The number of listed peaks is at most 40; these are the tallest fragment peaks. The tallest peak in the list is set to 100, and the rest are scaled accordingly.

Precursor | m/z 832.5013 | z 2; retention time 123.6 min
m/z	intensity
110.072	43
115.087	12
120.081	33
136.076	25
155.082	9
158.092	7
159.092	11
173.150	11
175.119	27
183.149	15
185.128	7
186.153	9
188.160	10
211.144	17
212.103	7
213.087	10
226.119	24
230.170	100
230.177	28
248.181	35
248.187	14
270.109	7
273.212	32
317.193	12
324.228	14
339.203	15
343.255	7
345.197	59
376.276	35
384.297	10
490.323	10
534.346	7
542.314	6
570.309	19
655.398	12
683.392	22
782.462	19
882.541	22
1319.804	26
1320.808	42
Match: [TMT6plex]-DPQLVPILIEAAR
Chance of being right: 99%
Modified residues: a TMT 6/10/11-plex tag on the N-terminus
Calculated monoisotopic mass: 1662.9871 Da
Precursor mass error: +0.5 ppm
Matched intensity: 49%
Backbone bonds with an ion: 6 of 12
From protein: Sterol-4-alpha-carboxylate 3-dehydrogenase, decarboxylating (NSDHL, Q15738)
Organism: Homo sapiens
Measured neutral mass: 1662.988 Da
Stretches of unproven order: P2-Q3, P6-E10
Peak assignments: 230.170 -> intact tag, 345.197 -> b1, 1320.808 -> y12 iso1, 175.119 -> y1, 1319.804 -> y12, 882.541 -> y8, 683.392 -> b4, 782.462 -> b5, 570.309 -> b3, 339.203 -> internal-PQL, 324.228 -> internal-PIL, 655.398 -> a4, 317.193 -> y3, 158.092 -> y1-NH3, 542.314 -> a3

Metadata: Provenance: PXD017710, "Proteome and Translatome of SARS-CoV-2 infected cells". The specimen is from Homo sapiens. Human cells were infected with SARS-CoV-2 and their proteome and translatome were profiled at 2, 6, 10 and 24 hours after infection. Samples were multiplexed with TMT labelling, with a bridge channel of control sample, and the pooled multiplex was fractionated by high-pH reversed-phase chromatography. The sample: run type: fraction series; material: cells; fraction: 6. The protease here was trypsin. Which instrument and fragmentation? Q Exactive HF and HCD.